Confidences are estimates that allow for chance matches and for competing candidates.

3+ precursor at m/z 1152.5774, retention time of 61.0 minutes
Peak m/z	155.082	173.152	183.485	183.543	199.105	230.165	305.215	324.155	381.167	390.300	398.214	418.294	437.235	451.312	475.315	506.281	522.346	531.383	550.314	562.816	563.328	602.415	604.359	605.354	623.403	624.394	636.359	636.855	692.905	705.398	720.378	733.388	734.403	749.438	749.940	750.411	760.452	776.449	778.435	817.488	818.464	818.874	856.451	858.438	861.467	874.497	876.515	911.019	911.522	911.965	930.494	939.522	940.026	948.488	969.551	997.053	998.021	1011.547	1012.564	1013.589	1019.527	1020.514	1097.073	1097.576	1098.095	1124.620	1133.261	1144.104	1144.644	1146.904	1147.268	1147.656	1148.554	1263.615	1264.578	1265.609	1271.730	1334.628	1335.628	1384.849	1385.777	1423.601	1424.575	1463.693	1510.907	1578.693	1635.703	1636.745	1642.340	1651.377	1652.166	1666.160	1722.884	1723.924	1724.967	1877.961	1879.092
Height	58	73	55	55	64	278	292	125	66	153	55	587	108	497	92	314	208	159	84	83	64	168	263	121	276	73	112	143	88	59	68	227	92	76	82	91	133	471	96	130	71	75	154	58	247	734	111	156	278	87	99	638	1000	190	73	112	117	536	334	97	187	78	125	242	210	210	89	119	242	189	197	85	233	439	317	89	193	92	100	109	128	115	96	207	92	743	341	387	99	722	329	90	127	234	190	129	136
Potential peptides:
1. [+304.2071]-IGEEQSAEDAEDGPPELLFIHGGHTAK[+304.2071], 99%
PTMs: a TMTpro tag on the N-terminus and a TMTpro tag on K27; Calculated mass: 3454.7502 Da; Explained intensity: 58%; Cleavages seen: 24 of 26; Precursor neutral mass: 3454.710 Da; Order not shown by the fragments: P14-E16
Interpreted peaks: 155.082 (internal GP), 324.155 (internal PPE), 390.300 (a1+), 398.214 (internal FIH), 418.294 (b1+), 437.235 (internal PPEL), 451.312 (y1+), 475.315 (b2+), 506.281 (y7++), 522.346 (y2+), 562.816 (y8++), 604.359 (b3+), 623.403 (y3+), 636.359 (y9++), 636.855 (y9++ M+1), 692.905 (y10++), 733.388 (b4+), 749.438 (y11++), 749.940 (y11++ M+1), 760.452 (y4+), 817.488 (y5+), 861.467 (b5+), 874.497 (y6+), 911.019 (y14++), 911.522 (y14++ M+1), 930.494 (b6-H2O+), 939.522 (y15++), 940.026 (y15++ M+1), 948.488 (b6+), 997.053 (y16++), 1011.547 (y7+), 1019.527 (b7+), 1097.073 (y18++), 1097.576 (y18++ M+1), 1124.620 (y8+), 1146.904 (precursor-NH3+++), 1148.554 (b8+), 1263.615 (b9+), 1271.730 (y9+), 1334.628 (b10+), 1335.628 (b10+ M+1), 1463.693 (b11+), 1578.693 (b12+), 1635.703 (b13+)

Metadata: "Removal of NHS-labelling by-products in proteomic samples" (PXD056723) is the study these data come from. Species in the dataset: Homo sapiens and Bos taurus. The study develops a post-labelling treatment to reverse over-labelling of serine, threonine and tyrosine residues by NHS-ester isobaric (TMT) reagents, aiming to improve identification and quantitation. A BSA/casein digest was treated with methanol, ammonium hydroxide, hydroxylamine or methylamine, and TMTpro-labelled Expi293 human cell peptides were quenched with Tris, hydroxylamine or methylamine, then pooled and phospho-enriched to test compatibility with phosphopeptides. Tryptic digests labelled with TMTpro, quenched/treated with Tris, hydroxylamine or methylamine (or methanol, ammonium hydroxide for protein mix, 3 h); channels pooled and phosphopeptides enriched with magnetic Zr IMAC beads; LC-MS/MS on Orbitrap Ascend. The sample: strain: Expi293; material: cell line tryptic peptides; treatment: Tris quench. The proteins were cleaved with trypsin. Instrument used: Orbitrap Ascend. Fragmentation used: HCD.